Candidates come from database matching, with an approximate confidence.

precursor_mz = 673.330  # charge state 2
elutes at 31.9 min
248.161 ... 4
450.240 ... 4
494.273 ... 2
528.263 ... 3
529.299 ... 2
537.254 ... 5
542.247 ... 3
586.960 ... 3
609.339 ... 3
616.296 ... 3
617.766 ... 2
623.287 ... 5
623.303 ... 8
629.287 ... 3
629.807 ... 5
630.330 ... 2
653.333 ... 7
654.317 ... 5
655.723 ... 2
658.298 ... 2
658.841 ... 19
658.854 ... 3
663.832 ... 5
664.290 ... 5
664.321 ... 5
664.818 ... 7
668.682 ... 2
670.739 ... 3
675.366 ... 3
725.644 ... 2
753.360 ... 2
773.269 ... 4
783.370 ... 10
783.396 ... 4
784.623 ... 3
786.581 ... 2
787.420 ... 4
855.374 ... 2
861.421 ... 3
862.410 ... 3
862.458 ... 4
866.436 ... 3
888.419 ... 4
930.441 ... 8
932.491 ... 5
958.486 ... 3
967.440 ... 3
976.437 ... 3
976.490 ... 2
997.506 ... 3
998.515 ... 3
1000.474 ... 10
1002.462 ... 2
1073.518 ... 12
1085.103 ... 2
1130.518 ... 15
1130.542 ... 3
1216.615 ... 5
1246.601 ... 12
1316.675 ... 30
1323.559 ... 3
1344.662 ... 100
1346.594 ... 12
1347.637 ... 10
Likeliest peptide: SKEAFQ(deam)GFAMTK (prob. 99%)
Molecular formula: C60H92N14O19S
Bonds covered: 8 of 11
Observed mass: 1344.645 Da
Order not shown by the fragments: E3-A4, G7-F8, T11-K12
Fragment annotation: y2+ at 248.161 | y4+ at 450.240 | y6+ at 654.317 | y7+ at 783.370 | y8+ at 930.441 | y10+ at 1130.518 | y11++ at 629.807 | b9+ at 967.440 | parent-H2O++ at 664.321 | parent-NH3++ at 664.818

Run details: The analysed material came from Chryseobacterium nematophagum. Experimental condition: material: culture supernatant (secreted proteins); time: overnight culture; extract: TCA precipitation. Peptides were generated by digestion with trypsin. Spectrometer: timsTOF HT.